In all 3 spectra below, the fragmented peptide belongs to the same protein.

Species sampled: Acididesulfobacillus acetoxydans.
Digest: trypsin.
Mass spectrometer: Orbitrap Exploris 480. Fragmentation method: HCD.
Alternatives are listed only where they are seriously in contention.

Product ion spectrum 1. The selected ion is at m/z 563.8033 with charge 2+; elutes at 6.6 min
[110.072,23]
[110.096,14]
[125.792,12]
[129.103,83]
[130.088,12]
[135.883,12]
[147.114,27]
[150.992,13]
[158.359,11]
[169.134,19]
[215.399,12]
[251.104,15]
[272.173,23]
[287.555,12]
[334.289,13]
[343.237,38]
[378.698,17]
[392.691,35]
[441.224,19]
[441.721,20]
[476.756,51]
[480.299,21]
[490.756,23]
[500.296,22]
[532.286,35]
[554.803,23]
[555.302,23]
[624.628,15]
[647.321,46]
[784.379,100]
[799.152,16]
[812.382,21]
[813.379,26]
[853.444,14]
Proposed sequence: FLRDDHPVK 0.90
Identified fragments: [(784.38, "b6"), (129.10, "y1-H2O"), (647.32, "b5"), (343.24, "y3"), (532.29, "b4"), (392.69, "b6++"), (147.11, "y1"), (110.07, "imm(H)"), (555.30, "p-NH3++"), (490.76, "b8++"), (554.80, "p-H2O++"), (480.30, "y4"), (441.72, "b7++ M+1"), (441.22, "b7++"), (130.09, "y1-NH3")]

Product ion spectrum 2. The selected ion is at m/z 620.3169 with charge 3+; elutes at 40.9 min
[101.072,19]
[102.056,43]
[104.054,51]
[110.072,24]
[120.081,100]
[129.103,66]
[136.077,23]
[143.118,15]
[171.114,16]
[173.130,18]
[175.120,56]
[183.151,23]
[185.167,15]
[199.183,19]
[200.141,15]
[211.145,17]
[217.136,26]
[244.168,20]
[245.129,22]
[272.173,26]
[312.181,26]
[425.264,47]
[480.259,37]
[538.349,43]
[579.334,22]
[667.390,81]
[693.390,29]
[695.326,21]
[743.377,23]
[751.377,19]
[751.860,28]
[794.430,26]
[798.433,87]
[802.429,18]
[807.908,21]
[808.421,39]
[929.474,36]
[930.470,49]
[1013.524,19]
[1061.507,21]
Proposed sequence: FPLLSDQEMMELLHR 0.99
Identified fragments: [(120.08, "imm(F)"), (798.43, "y6"), (667.39, "y5"), (175.12, "y1"), (104.05, "imm(M)"), (930.47, "b8"), (425.26, "y3"), (102.06, "imm(E)"), (538.35, "y4"), (929.47, "y7"), (217.14, "a2"), (312.18, "y2"), (110.07, "imm(H)"), (183.15, "int(PL-CO)"), (245.13, "b2"), (1061.51, "b9"), (807.91, "y13++"), (101.07, "imm(Q)"), (211.15, "int(PL)")]

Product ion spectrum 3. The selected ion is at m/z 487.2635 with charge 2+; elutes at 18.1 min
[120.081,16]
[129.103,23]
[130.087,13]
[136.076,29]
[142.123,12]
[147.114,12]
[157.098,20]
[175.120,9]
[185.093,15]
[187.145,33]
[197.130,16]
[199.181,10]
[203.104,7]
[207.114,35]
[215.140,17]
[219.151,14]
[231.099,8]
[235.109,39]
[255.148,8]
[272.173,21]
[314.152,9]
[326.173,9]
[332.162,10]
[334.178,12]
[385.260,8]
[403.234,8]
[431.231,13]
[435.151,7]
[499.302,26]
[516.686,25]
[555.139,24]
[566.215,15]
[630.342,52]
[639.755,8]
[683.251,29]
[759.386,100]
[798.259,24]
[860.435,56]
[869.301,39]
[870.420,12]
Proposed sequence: LTEMNLPR 0.99
Identified fragments: [(759.39, "y6"), (860.44, "y7"), (630.34, "y5"), (187.15, "a2"), (499.30, "y4"), (272.17, "y2"), (215.14, "b2"), (197.13, "b2-H2O"), (326.17, "b3-H2O"), (175.12, "y1"), (231.10, "int(TE)"), (255.15, "y2-NH3"), (385.26, "y3"), (203.10, "int(TE-CO)")]

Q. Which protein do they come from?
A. RNA polymerase sigma factor (DEACI_2546, A0A8S0XC67).

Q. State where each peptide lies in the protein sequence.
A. LTEMNLPR (5-12), FPLLSDQEMMELLHR (13-27), FLRDDHPVK (102-110).

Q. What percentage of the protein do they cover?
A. The covered part amounts to 32 of 262 residues (12%).